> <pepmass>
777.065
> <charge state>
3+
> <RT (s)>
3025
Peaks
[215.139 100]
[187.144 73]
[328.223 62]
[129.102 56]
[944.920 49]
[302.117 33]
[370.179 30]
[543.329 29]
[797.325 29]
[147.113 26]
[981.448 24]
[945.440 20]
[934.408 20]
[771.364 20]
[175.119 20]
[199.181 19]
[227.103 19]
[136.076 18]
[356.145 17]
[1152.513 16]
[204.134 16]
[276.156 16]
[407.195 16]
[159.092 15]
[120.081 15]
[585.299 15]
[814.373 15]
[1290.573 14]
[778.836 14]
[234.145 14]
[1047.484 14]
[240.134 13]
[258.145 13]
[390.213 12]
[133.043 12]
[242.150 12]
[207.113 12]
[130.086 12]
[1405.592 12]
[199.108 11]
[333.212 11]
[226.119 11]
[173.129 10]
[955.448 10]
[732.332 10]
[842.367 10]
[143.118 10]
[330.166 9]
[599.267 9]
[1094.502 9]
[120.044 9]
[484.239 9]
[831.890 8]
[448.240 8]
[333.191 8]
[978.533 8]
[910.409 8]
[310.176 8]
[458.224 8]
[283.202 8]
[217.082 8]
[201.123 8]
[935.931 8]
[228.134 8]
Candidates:
- TLLIPEEKDGWLYGEHDVSK [good]
Calculated mass: 2328.1638 Da; Matched intensity: 41%; Bonds covered: 9 of 19; Protein match: BAR/IMD domain-containing adapter protein 2-like 1 (BAIAP2L1, Q9UHR4); Observed mass: 2328.173 Da; Stretches of unproven order: T1-L2, I4-E6, E7-Y13, G14-E15
Marked peaks:
y1-H2O 129.102
y1-NH3 130.086
immonium Y 136.076
y1 147.113
immonium W 159.092
a2 187.144
b2 215.139
y2 234.145
b3 328.223
y3 333.212
internal PEE 356.145
y4 448.240
internal PEEK 484.239
y5 585.299
internal PEEKD 599.267
y7 771.364
y14^2 831.890
y16-H2O^2 935.931

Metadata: This one is from Homo sapiens. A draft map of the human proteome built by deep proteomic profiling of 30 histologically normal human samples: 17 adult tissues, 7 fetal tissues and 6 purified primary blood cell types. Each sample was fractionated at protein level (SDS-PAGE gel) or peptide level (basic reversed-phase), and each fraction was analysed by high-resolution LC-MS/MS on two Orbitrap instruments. Sample details: clinical group: histologically normal; time: fetal; material: liver; extract: basic reversed-phase peptide fractionation; method: basic reversed-phase fractionation, LTQ Orbitrap Elite; fraction: 14. Fragment ions were generated by HCD.